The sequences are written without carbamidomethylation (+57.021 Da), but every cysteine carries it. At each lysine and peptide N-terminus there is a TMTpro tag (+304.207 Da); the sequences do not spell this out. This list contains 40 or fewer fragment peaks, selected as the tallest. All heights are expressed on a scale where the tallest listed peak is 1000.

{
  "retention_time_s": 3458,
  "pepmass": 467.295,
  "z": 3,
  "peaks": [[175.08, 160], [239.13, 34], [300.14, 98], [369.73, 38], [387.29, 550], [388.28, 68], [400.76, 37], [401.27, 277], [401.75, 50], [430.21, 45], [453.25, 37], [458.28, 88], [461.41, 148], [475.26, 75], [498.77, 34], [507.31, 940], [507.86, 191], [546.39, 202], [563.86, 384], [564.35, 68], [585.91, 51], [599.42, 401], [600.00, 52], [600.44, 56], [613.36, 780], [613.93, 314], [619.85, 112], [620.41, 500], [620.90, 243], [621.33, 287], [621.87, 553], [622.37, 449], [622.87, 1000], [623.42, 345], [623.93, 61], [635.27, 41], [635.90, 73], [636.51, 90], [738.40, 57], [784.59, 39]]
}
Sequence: VAAVRPDLVR
Confidence in the match: 0.99
Other contenders: nothing close
Mods: only the fixed ones
Calculated mass: 1398.8632 Da
Cleavages seen: 6 of 9
Annotated peaks:
175.08,y1
387.29,y3
599.42,y5
300.14,y5^2+
475.26,b2
546.39,b3
401.27,b5^2+
507.31,b7^2+
563.86,b8^2+
613.36,b9^2+
738.40,y6-NH3
784.59,b5-NH3
461.41,precursor-H2O^3+
388.28,y3 iso1

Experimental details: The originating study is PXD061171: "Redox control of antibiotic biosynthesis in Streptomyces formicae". Source organism: Streptomyces formicae. Conditions of this sample: material: whole-cell biomass; medium: SFM agar; time: 5 days growth. Digestion protease: trypsin. Mass spectrometer Orbitrap Eclipse, fragmentation CID. Fragment masses are of low resolution, good to about 0.5 m/z.